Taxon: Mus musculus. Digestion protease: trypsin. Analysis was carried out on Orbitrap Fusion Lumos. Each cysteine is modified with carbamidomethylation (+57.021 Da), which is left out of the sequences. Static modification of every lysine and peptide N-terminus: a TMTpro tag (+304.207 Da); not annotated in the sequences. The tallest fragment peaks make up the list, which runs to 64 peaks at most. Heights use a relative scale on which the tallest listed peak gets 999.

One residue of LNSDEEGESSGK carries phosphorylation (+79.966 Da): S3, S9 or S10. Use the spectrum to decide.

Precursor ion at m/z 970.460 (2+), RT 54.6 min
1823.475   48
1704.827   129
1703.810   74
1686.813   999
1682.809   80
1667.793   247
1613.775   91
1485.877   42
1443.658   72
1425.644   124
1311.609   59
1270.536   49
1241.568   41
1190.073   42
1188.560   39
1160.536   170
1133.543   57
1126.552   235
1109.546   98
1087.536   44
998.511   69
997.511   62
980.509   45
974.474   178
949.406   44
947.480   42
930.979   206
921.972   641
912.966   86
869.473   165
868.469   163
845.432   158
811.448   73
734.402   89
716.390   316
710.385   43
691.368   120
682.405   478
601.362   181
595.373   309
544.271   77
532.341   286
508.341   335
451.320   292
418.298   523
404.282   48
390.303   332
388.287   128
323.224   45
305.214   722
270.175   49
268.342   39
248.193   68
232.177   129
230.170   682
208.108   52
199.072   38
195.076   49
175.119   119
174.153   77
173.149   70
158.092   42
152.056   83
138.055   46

Compatible with y4 at 682.405, y6 at 868.469 and y8 at 1126.552: S3. Not compatible: S9. Take y3 at 595.373, y4 at 682.405 and y8 at 1126.552: this evidence fits S3 and not S10. The peptide is LNS(+79.97)DEEGESSGK; the site is S3.

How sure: confident, 99%
Assignments: 305.21 intact tag; 418.30 b1; 682.41 y4; 508.34 y2; 390.30 a1; 716.39 b4-H3PO4; 595.37 y3; 451.32 y1; 532.34 b2; 1126.55 y8; 601.36 b3-H3PO4; 974.47 b6-H3PO4; 1160.54 b8-H3PO4; 869.47 y6 isotope; 868.47 y6; 845.43 b5-H3PO4; 811.45 y5; 998.51 y7 isotope; 997.51 y7